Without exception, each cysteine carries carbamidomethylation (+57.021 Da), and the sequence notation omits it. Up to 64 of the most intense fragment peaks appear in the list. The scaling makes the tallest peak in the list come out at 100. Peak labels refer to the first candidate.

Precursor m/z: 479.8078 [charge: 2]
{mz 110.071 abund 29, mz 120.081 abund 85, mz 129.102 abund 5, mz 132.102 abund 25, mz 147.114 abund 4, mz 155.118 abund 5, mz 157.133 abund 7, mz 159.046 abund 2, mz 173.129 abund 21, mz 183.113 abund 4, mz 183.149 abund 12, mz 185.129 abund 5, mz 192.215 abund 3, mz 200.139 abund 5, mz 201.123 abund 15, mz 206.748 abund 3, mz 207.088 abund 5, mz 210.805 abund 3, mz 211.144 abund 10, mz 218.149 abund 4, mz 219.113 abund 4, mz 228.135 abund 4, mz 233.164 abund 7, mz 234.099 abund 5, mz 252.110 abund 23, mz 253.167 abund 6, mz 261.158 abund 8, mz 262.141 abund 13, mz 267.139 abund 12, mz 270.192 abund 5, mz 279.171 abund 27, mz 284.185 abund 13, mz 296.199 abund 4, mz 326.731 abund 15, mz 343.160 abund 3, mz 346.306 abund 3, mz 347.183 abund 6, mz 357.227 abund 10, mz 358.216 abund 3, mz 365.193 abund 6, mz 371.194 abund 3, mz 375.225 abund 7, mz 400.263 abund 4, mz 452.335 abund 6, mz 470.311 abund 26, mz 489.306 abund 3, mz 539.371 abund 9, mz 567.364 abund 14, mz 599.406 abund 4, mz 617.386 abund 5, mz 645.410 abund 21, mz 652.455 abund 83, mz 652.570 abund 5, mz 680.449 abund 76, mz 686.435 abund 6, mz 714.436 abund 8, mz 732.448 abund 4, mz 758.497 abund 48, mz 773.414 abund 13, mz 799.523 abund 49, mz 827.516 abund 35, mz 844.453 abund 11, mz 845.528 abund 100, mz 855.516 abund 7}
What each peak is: {"immonium F": 120.08, "y1": 132.10, "a2": 173.13, "b2-18": 183.11, "internal PI-28": 183.15, "b2": 201.12, "internal PI": 211.14, "internal LR": 270.19, "y2": 279.17, "b5^2": 284.19, "b3-18": 296.20, "internal SLR": 357.23, "internal PIF": 358.22, "b4": 470.31, "y4": 489.31, "a5": 539.37, "b5": 567.36, "y5": 645.41, "a6": 652.46, "b6": 680.45, "y6": 758.50, "a7": 799.52, "b7": 827.52, "y7": 845.53}
Possible identities:
- LSLRPIFL: firm, 99%
Theoretical neutral mass: 957.6011 Da | Precursor mass error: -0.1 ppm | Backbone bonds with an ion: 7 of 7 | Protein: Protein RRP5 homolog (Pdcd11, Q6NS46) | Measured neutral mass: 957.601 Da | Specificity: one end was not made by the enzyme | Residues the ladder does not order: none

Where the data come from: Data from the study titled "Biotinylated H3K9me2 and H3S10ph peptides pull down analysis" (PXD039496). The sample originates from Mus musculus. Sample conditions: strain: EGFP-SSC cell line; material: spermatogonial stem cell lysate; time: 48 h differentiation co-culture; extract: biotin-streptavidin peptide pull-down, on-bead digest. Enzyme: trypsin. What were the spectra measured on? Orbitrap Fusion Lumos. Peaks come from MaxQuant's processed lists, in which most multiply charged fragments are given as 1+.